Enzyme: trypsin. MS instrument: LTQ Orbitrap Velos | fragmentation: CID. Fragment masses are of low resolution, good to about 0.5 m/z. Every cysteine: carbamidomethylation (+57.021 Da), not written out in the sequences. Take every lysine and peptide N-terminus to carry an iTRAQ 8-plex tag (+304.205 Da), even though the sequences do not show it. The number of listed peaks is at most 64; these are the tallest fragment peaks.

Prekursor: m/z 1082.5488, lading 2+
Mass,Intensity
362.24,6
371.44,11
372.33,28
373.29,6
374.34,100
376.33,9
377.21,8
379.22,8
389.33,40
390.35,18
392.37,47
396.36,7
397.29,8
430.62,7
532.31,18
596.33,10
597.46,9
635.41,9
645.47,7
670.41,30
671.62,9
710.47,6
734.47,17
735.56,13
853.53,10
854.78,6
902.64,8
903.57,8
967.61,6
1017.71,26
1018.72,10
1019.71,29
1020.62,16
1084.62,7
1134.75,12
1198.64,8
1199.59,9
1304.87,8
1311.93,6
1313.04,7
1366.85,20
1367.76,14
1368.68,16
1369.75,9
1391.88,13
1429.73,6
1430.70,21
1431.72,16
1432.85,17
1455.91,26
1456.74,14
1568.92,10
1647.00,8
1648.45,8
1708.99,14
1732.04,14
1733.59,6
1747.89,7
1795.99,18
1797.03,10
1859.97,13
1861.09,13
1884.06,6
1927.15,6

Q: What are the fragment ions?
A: y(3)-NH3 (372.33) | y(3)-NH3 M+1 (373.29) | y(3) (389.33) | b(1) (392.37) | b(3) (596.33) | y(5) (635.41) | y(6) (734.47) | b(6) (853.53) | y(10) (1198.64) | y(12) (1368.68) | y(12) M+1 (1369.75) | b(11) (1430.70) | b(11) M+1 (1431.72) | y(13) (1455.91) | y(13) M+1 (1456.74) | y(14) (1568.92) | a(14) (1747.89)

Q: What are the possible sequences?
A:
1. SGM[+15.9949]ISGLDFSDVM[+15.9949]VTIR [99%]

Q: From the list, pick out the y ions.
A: y3, y5, y6, y10, y12, y13 and y14.